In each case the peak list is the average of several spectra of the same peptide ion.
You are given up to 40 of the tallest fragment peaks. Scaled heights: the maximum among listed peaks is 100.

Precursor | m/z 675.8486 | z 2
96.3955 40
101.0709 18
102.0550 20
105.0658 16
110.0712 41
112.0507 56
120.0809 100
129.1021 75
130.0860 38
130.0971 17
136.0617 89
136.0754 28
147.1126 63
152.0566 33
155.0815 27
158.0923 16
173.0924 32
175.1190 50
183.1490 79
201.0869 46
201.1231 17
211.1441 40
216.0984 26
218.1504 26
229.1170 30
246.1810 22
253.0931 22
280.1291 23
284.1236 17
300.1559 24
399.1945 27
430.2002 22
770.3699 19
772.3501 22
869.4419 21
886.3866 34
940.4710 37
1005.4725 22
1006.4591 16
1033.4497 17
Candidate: EAPLAVELD(+14.02)HDK
Match probability: 70%
Alternative assignments: EAPLAVE(+14.02)LDHDK, probability 25%
The fragments leave the site open.
Peaks accounted for (top candidate): 129.1021 [y1-H2O]; 147.1126 [y1]; 201.0869 [b2]; 110.0712 [Imm-H]; 130.0860 [y1-NH3]; 940.4710 [y8]; 173.0924 [a2]; 399.1945 [y3]; 300.1559 [int AVE]; 280.1291 [b3-H2O]; 869.4419 [y7]; 102.0550 [a1]; 770.3699 [y6]

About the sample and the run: This sample is of Escherichia coli origin. Ions fragmented via HCD.